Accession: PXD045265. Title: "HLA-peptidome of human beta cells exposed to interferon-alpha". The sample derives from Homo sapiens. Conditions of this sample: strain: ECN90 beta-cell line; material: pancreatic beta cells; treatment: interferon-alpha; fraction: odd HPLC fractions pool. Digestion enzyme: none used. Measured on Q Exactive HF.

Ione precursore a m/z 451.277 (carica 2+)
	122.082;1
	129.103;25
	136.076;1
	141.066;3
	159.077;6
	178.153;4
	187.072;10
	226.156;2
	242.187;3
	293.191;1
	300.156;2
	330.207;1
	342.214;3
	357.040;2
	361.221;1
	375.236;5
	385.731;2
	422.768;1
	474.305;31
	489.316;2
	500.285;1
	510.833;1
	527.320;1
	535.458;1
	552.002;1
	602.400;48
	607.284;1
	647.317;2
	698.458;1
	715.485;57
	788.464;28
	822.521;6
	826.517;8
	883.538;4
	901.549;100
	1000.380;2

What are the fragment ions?
a2 at 159.077, b2 at 187.072, LK internal at 242.187, y5-NH3++ at 293.191, b3 at 300.156, b6++ at 342.214, y3 at 375.236, b7++ at 385.731, y7++ at 422.768, y4 at 474.305, b5 at 527.320, y5 at 602.400, y6-NH3 at 698.458, y6 at 715.485, y7-H2O at 826.517, prec at 901.549

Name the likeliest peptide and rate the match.
GELKVRSI (99%)

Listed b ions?
b2, b3, b5, b6 and b7.